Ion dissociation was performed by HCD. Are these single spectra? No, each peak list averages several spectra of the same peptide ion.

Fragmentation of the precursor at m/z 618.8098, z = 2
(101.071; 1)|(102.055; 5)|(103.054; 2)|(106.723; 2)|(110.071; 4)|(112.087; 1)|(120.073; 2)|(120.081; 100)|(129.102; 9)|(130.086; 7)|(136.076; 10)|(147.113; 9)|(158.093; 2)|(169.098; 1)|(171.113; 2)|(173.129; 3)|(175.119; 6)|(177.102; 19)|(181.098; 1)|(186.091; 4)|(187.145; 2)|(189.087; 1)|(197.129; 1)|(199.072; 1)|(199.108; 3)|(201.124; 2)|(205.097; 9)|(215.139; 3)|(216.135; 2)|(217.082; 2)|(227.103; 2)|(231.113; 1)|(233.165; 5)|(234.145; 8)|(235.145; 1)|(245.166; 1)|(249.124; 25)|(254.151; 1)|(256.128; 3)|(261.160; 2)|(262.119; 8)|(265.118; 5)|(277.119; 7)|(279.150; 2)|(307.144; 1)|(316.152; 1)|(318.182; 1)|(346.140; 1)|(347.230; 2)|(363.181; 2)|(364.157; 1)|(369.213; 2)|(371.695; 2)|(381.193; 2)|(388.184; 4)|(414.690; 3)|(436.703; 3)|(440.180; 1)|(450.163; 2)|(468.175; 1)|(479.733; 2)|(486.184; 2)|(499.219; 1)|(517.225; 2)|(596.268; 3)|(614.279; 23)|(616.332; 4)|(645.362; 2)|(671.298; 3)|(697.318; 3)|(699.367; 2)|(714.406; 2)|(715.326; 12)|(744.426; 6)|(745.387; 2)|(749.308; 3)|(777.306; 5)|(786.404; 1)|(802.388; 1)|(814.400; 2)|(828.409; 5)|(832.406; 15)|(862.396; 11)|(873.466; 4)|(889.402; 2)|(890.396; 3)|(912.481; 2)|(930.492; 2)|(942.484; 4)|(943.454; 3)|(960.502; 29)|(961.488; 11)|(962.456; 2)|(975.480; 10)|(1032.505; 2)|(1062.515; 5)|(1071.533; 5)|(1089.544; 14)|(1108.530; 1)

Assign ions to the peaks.
y1 at 147.113; y2 at 234.145; y3 at 347.230; y7 at 873.466; y8 at 960.502; y9 at 1089.544; b2 at 277.119; b6 at 777.306; b7 at 890.396; y1-18 at 129.102; y1-17 at 130.086; y2-18 at 216.135; y8-18 at 942.484; y9-18 at 1071.533; b3-18 at 346.140; a2 at 249.124; a6 at 749.308; a7 at 862.396; int(LS-28) at 173.129; int(ES-28) at 189.087; int(ES-18) at 199.072; int(LS) at 201.124; int(ES) at 217.082; imm(E) at 102.055; imm(F) at 120.081; imm(Y) at 136.076; y2 iso1 at 235.145

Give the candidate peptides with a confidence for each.
FESEVYILSK, carrying a sodium ion in place of a proton (+21.982 Da) at an undetermined site - confident, 99%

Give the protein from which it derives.
Elongation factor Tu 2 (tufB, P0CE48), residues 305 to 314; the same sequence is also encoded elsewhere (other genes: 1).

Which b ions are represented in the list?
b2, b6 and b7.